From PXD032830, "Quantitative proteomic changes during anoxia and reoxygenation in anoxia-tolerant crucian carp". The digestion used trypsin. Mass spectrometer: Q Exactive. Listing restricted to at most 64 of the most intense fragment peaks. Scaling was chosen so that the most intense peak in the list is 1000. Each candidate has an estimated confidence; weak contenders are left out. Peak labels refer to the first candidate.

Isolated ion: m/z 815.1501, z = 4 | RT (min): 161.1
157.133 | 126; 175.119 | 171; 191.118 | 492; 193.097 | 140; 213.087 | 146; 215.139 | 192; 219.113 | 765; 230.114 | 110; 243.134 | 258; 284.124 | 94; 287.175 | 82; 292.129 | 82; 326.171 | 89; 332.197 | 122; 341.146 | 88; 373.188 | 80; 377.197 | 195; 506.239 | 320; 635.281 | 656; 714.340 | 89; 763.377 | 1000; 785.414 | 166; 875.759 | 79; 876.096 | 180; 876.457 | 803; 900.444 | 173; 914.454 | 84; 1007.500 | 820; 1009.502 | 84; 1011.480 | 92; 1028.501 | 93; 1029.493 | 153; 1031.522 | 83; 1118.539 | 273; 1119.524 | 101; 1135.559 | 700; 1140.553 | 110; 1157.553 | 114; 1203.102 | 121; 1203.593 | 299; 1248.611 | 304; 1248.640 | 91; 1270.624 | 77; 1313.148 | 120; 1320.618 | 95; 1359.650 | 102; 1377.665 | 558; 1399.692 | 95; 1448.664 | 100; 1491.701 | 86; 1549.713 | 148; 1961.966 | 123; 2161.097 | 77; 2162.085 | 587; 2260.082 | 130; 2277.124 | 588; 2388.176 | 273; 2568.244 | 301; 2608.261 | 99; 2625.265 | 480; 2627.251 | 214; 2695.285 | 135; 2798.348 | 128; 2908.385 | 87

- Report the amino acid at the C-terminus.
  The residue is arginine (R).

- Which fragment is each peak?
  {"175.119": "y1", "191.118": "a2", "215.139": "int IE-CO", "219.113": "b2", "230.114": "int TAG", "243.134": "int IE", "292.129": "int YQ", "332.197": "b3", "373.188": "y6-H2O²⁺", "377.197": "y3", "506.239": "y4", "635.281": "y5", "763.377": "y6", "875.759": "y22³⁺", "876.096": "y22³⁺+i", "876.457": "y7", "1007.500": "y8", "1028.501": "b27³⁺", "1118.539": "y9-NH3", "1135.559": "y9", "1203.102": "y20²⁺", "1203.593": "y20²⁺+i", "1248.640": "y10", "1961.966": "y16", "2162.085": "y18", "2260.082": "y19-NH3", "2277.124": "y19", "2568.244": "y21", "2625.265": "y22", "2908.385": "y25-H2O"}

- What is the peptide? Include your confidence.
  FAIETAGYQDTVARLEDEIQMLKEEMAR
Probability correct: 0.99
Competing matches: none in contention